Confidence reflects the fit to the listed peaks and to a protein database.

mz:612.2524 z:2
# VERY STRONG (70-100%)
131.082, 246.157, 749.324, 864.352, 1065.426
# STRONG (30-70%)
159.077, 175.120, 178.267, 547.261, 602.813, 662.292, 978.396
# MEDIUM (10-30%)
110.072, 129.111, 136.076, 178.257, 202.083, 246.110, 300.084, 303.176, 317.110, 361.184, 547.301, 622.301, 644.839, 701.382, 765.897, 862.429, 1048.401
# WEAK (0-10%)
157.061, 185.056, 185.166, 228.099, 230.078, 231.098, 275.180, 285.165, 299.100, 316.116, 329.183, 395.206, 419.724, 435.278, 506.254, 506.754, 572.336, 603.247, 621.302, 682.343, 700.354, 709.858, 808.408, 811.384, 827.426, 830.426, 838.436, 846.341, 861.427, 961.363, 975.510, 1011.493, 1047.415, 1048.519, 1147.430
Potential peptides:
- SASNDSDWDAR, probability 99%
Elemental formula: C48H70N16O22
Calculated mass: 1222.4851 Da
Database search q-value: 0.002
Stretches of unproven order: S1-A2
Peak labels: 175.120 = y1, 246.157 = y2, 361.184 = y3, 547.261 = y4, 662.292 = y5, 749.324 = y6, 864.352 = y7, 978.396 = y8, 1065.426 = y9, 159.077 = b2, 246.110 = b3, 846.341 = y7-H2O, 961.363 = y8-NH3, 1047.415 = y9-H2O, 1048.401 = y9-NH3, 228.099 = b3-H2O, 131.082 = a2, 603.247 = prec-H2O^2, 202.083 = int(SN), 230.078 = int(ND), 299.100 = int(SND-H2O), 317.110 = int(SND)

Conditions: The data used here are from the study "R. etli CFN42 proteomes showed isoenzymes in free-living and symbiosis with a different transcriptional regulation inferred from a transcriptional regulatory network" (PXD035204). Origin (species): Rhizobium etli CFN 42. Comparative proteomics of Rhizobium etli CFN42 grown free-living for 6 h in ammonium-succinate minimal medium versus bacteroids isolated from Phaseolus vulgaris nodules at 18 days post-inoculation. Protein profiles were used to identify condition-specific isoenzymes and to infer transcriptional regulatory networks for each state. The peptides result from digestion with trypsin. Instrument and fragmentation method: LTQ, HCD.